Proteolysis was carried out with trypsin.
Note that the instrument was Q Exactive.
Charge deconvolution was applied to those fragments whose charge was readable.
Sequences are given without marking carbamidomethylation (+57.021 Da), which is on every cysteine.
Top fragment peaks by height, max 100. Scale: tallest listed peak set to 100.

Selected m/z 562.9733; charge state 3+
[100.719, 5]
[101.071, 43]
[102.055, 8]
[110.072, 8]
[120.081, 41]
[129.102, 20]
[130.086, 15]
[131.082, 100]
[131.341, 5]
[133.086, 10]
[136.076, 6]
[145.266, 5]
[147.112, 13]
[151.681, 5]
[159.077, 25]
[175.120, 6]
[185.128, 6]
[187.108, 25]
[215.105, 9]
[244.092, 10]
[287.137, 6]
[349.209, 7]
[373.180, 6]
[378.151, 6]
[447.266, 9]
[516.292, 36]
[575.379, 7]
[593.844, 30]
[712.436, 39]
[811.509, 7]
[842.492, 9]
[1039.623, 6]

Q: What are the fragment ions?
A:
mz,ion
131.082,a2
101.071,immonium Q
120.081,immonium F
712.436,y6
593.844,y10++
159.077,b2
187.108,internal-DV-CO
129.102,y1-H2O
130.086,y1-NH3
147.112,y1
244.092,internal-QD
215.105,internal-DV
110.072,immonium H
811.509,y7
575.379,y5
349.209,y3
287.137,b3
1039.623,y9

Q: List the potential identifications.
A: SAQDVFDIVHLLTTK, probability 99%